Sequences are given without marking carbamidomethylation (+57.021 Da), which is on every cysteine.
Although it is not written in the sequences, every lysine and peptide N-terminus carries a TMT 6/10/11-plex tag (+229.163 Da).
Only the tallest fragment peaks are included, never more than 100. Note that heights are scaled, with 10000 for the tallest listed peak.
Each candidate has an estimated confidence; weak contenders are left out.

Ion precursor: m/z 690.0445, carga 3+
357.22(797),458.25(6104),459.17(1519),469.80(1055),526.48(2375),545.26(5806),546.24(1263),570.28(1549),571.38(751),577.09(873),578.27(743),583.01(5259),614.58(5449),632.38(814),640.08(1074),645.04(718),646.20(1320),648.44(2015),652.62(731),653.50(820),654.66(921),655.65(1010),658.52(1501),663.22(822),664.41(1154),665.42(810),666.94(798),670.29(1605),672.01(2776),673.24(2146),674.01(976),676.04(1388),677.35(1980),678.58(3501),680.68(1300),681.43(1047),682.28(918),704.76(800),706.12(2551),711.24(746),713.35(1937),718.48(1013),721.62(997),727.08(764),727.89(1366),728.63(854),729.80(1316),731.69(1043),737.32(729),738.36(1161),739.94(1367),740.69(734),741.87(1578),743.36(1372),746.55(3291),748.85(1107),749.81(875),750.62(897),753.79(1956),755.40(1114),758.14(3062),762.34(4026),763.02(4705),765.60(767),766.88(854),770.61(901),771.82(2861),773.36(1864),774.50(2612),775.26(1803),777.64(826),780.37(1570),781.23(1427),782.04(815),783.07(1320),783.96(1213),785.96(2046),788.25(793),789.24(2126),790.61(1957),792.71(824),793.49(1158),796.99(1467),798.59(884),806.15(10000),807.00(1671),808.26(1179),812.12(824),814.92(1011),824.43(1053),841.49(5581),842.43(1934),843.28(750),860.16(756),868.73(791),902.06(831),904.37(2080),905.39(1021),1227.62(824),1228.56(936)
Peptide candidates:
1. TPWVQPLLMDLSPWR [0.99]
Mods: only the fixed ones
Molecular formula: C95[13C]4H151N22[15N]O23S
Theoretical neutral mass: 2067.1178 Da
Mass error: -3.0 ppm
Bonds covered: 9 of 14
Protein match: Vitamin K-dependent gamma-carboxylase (Ggcx, O88496)
Protein positions: 499-513
Species: Rattus norvegicus
Measured neutral mass: 2067.112 Da
Order not fixed by the main ion series: T1-W3, P6-L7, P13-R15
Peak assignments: 806.15 [b12^2], 458.25 [y3], 545.26 [y4], 841.49 [b5], 614.58 [y10^2], 583.01 [b8^2], 762.34 [b11^2], 678.58 [y11^2], 706.12 [b10^2], 526.48 [b7^2], 904.37 [y7], 648.44 [b9^2], 713.35 [b4], 842.43 [b5 isotope], 773.36 [y6], 459.17 [y3 isotope], 727.89 [y12^2], 546.24 [y4 isotope], 755.40 [y6-18], 824.43 [b5-17], 905.39 [y7 isotope], 1227.62 [y10], 357.22 [b4^2]

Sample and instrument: The biological material was derived from Rattus norvegicus. Conditions of this sample: strain: Han Wistar (RjHan:WI); time: 12 weeks on diet; diet: CDAA and CSAA animals mixed in one TMT plex. Proteolytic enzyme: trypsin. Fragmentation: CID; instrument: Orbitrap Fusion Lumos. Fragment tolerance: 0.5 m/z.